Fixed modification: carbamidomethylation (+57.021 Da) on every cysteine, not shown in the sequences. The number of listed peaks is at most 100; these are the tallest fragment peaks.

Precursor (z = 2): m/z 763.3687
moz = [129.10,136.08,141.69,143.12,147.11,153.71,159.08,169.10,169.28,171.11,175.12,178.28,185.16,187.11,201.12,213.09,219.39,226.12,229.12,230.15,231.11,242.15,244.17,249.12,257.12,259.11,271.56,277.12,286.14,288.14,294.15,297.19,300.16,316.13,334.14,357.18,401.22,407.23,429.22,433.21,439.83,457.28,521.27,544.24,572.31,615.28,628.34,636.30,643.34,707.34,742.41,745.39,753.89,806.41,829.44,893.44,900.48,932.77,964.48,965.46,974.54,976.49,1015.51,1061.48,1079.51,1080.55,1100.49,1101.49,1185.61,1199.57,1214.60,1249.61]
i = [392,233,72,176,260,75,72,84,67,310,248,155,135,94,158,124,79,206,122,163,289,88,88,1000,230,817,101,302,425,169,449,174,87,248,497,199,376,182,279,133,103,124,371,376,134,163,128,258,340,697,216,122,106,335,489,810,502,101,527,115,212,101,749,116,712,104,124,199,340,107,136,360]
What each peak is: 147.11 -> y1, 294.15 -> y2, 407.23 -> y3, 521.27 -> y4, 636.30 -> y5, 707.34 -> y6, 806.41 -> y7, 893.44 -> y8, 964.48 -> y9, 1079.51 -> y10, 1249.61 -> y12, 277.12 -> b2, 334.14 -> b3, 129.10 -> y1-H2O, 230.15 -> y2-CH4SO, 457.28 -> y4-CH4SO, 572.31 -> y5-CH4SO, 643.34 -> y6-CH4SO, 742.41 -> y7-CH4SO, 829.44 -> y8-CH4SO, 900.48 -> y9-CH4SO, 1015.51 -> y10-CH4SO, 1185.61 -> y12-CH4SO, 259.11 -> b2-H2O, 316.13 -> b3-H2O, 429.22 -> b4-H2O, 544.24 -> b5-H2O, 615.28 -> b6-H2O, 1101.49 -> b11-H2O, 249.12 -> a2, 143.12 -> internal GL-CO, 159.08 -> internal AS, 169.10 -> internal SV-H2O, 171.11 -> internal GL, 187.11 -> internal SV, 201.12 -> internal LD-CO, 229.12 -> internal LD, 286.14 -> internal GLD, 357.18 -> internal GLDA, 433.21 -> internal FGLD
Possible peptides: {"EFGLDASVADNIM[Oxidation]K": 0.99}
Formula: C65H104N16O24S; Calculated monoisotopic mass: 1524.7130 Da; Mass error: +6.4 ppm; Intensity explained: 75%; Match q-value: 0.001; Precursor neutral mass: 1524.723 Da

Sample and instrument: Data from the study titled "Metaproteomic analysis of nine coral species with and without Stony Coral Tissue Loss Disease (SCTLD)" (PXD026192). Experimental condition: organism: Diploria labyrinthiformis; material: coral nubbin (tissue with skeleton). Protease: trypsin. Run on Orbitrap Fusion Lumos.